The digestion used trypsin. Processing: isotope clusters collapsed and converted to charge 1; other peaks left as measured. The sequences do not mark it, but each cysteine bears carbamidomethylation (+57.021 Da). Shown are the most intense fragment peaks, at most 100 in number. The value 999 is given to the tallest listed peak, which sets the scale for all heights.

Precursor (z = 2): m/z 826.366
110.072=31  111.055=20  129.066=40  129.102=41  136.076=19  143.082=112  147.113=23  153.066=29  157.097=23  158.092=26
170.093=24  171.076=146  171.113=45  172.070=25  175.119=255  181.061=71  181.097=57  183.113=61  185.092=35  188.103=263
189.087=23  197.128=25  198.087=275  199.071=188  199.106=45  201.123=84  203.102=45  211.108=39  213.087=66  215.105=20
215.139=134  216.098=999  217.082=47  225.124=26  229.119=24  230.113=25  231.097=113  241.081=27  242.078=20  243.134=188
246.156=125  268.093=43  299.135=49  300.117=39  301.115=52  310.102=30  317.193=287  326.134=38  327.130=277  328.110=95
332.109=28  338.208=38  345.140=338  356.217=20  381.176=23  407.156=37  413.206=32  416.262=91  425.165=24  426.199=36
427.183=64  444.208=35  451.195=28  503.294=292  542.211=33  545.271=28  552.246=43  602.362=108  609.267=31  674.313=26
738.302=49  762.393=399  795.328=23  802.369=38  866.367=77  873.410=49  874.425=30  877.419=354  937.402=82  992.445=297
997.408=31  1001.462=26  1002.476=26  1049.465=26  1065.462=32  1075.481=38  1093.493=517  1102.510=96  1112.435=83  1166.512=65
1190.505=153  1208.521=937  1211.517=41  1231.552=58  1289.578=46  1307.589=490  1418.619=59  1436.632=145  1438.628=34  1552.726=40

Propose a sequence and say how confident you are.
NTEVDTDDCVSVAAR, firm

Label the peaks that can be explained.
143.08 [AA internal], 158.09 [y1-NH3], 171.11 [VA internal], 175.12 [y1], 188.10 [a2], 189.09 [DT-CO internal], 198.09 [b2-H2O], 199.07 [b2-NH3], 201.12 [EV-CO internal], 203.10 [TE-CO internal], 211.11 [EV-H2O internal], 213.09 [TE-H2O internal], 216.10 [b2], 217.08 [DT internal], 229.12 [EV internal], 231.10 [TE internal], 246.16 [y2], 317.19 [y3], 327.13 [b3-H2O], 328.11 [b3-NH3], 332.11 [DTD internal], 345.14 [b3], 416.26 [y4], 426.20 [b4-H2O], 427.18 [b4-NH3], 444.21 [b4], 503.29 [y5], 542.21 [b5-NH3], 602.36 [y6], 762.39 [y7], 877.42 [y8], 992.45 [y9], 1075.48 [y10-H2O], 1093.49 [y10], 1190.51 [y11-H2O], 1208.52 [y11], 1289.58 [y12-H2O], 1307.59 [y12], 1418.62 [y13-H2O], 1436.63 [y13]